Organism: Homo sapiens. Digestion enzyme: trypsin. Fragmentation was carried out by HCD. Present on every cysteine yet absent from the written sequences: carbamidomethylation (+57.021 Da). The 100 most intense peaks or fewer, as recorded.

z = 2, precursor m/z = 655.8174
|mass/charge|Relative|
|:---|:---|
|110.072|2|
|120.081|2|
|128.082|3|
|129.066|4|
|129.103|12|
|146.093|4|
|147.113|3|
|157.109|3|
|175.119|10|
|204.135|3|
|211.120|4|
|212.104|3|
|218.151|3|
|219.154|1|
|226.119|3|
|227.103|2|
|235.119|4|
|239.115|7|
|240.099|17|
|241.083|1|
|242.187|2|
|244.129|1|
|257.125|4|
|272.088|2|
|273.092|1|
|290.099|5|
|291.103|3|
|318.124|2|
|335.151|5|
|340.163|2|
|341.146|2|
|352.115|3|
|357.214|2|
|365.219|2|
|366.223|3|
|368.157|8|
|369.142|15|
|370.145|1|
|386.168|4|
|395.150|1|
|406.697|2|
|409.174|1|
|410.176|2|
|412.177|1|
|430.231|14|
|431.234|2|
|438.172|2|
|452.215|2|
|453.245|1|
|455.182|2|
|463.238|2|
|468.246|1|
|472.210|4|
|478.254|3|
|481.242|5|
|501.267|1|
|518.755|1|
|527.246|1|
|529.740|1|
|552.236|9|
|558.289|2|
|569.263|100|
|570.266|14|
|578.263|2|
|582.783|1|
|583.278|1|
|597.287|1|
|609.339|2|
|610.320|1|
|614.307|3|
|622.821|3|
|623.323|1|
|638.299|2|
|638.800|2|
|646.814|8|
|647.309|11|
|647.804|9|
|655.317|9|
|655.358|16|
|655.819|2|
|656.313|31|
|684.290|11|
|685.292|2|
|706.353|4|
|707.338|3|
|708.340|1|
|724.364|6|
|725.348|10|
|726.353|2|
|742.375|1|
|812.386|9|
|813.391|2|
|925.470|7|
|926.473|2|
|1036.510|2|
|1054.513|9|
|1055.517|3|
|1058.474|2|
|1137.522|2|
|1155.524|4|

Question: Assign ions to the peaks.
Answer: 175.119: y1; 335.151: y2; 472.210: y3; 569.263: y4; 684.290: y5; 812.386: y6; 406.697: y6++; 925.470: y7; 463.238: y7++; 1054.513: y8; 257.125: b2; 386.168: b3; 742.375: b6; 157.109: y1-H2O; 318.124: y2-NH3; 455.182: y3-NH3; 552.236: y4-NH3; 1036.510: y8-H2O; 518.755: y8-H2O++; 582.783: y9-H2O++; 583.278: y9-NH3++; 239.115: b2-H2O; 240.099: b2-NH3; 368.157: b3-H2O; 369.142: b3-NH3; 481.242: b4-H2O; 609.339: b5-H2O; 610.320: b5-NH3; 724.364: b6-H2O; 725.348: b6-NH3; 646.814: p-H2O++; 647.309: p-NH3++; 655.819: p++; 235.119: int(PH); 242.187: int(LK); 244.129: int(KD); 357.214: int(LKD); 395.150: int(PHC); 110.072: immonium H; 370.145: b3-NH3 iso1; 570.266: y4 iso1; 685.292: y5 iso1; 726.353: b6-NH3 iso1; 813.391: y6 iso1; 926.473: y7 iso1; 1055.517: y8 iso1

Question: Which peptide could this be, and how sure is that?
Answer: QQELKDPHCR
Reliability: 99%
Not ruled out: nothing close

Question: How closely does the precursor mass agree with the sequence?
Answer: Theoretical m/z = 655.8171, thus error = +0.4 ppm.

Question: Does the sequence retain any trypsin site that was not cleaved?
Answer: The peptide has 1, after K5.